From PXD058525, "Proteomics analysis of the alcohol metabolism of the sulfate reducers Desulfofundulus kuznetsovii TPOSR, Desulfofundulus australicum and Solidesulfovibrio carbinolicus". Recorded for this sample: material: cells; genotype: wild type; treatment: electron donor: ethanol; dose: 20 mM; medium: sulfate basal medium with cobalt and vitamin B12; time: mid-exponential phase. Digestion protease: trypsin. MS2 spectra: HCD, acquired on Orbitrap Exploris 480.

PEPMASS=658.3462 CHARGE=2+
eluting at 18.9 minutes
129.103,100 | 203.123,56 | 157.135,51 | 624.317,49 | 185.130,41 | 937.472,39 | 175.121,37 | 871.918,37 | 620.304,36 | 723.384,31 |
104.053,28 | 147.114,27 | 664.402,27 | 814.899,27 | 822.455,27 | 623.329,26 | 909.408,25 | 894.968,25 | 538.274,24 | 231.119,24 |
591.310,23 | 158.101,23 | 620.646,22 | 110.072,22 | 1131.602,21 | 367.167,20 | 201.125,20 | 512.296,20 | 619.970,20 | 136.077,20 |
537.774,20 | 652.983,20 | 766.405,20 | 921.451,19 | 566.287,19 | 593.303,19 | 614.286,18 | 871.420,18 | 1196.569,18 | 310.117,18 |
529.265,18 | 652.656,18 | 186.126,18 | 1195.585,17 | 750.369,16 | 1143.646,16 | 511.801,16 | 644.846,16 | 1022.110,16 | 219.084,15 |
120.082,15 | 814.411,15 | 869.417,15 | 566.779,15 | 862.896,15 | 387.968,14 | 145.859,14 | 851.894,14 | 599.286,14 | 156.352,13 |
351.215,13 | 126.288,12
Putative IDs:
#1 ALGHDVVGFSTGR: very strong
Modified residues: none
Elemental formula: C57H90N18O18
Theoretical neutral mass: 1314.6680 Da
Error: +7.4 ppm
Share of listed intensity explained: 29%
Bonds covered: 7 of 12
Observed mass: 1314.678 Da
Order not shown by the fragments: A1-L2, G8-G12
Assigned peaks:
a(2) 157.135
y(6) 624.317
b(2) 185.130
y(9) 937.472
y(1) 175.121
y(7) 723.384
y(8) 822.455
y(10) 2+ 13C 538.274
immonium H 110.072
y(10) 2+ 537.774
y(11) 2+ 566.287
b(6) 593.303
internal GHD 310.117
y(10)-NH3 2+ 529.265
immonium F 120.082